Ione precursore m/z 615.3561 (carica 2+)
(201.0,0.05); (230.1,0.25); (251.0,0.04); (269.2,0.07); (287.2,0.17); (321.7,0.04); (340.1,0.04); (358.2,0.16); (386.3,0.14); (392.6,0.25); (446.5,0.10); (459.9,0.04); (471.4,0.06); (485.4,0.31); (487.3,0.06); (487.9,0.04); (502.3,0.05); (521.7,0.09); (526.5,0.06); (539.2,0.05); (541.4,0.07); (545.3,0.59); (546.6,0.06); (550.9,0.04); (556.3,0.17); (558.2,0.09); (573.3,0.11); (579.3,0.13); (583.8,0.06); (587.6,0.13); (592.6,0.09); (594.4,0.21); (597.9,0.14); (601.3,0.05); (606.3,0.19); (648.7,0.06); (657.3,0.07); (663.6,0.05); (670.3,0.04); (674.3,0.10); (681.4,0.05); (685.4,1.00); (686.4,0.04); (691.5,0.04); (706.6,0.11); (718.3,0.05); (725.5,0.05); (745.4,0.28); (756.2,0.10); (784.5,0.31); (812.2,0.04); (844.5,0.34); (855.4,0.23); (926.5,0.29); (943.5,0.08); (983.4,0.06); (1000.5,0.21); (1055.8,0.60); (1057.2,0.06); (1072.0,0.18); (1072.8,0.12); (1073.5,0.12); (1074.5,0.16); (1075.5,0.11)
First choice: (tmt)-GVVAEVAAER, 99%
PTMs: a TMT 6/10/11-plex tag on the N-terminus
Elemental formula: C50[13C]4H93N14[15N]O17
Explained intensity: 55%
Cleavages seen: 9 of 9
Source protein: Tumor necrosis factor alpha-induced protein 2 (Tnfaip2, Q61333)
Species: Mus musculus
Precursor neutral mass: 1228.698 Da
Stretches of unproven order: none
Labelled peaks:
  685.4 b(5)
  1055.8 b(9)
  545.3 y(5)
  844.5 y(8)
  485.4 b(3)
  784.5 b(6)
  926.5 b(8)
  745.4 y(7)
  855.4 b(7)
  606.3 precursor-H2O++
  556.3 b(4)
  287.2 b(1)
  358.2 a(2) or y(3)-NH3
  386.3 b(2)
  674.3 y(6)
  943.5 y(9)
  686.4 b(5) 13C

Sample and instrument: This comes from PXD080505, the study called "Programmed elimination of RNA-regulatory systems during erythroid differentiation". Species in the dataset: Homo sapiens and Mus musculus. Enzymatic digestion was performed using trypsin. Dissociation method: CID. Fragment tolerance: 0.5 m/z.